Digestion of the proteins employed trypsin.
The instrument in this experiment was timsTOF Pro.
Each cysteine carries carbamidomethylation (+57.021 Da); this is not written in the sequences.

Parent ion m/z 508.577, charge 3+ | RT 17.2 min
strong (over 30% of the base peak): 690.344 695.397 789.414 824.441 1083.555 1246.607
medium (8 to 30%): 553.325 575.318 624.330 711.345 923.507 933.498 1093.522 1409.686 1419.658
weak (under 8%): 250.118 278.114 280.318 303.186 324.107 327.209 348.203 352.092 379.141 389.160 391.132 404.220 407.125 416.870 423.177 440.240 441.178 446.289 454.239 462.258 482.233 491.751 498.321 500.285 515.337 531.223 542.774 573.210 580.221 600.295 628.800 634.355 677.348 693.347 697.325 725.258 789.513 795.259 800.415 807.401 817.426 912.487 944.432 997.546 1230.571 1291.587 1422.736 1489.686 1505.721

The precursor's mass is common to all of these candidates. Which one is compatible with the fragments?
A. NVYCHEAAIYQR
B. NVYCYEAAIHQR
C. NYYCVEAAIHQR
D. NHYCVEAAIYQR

C, that is, NYYCVEAAIHQR.

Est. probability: 99%
Interpreted peaks: 250.118 a_2, 278.114 b_2, 348.203 y_6²⁺, 440.240 y_3, 441.178 b_3, 462.258 y_8²⁺, 553.325 y_4, 695.397 y_6, 807.401 y_7-NH3, 824.441 y_7, 923.507 y_8, 1083.555 y_9, 1246.607 y_10, 1409.686 y_11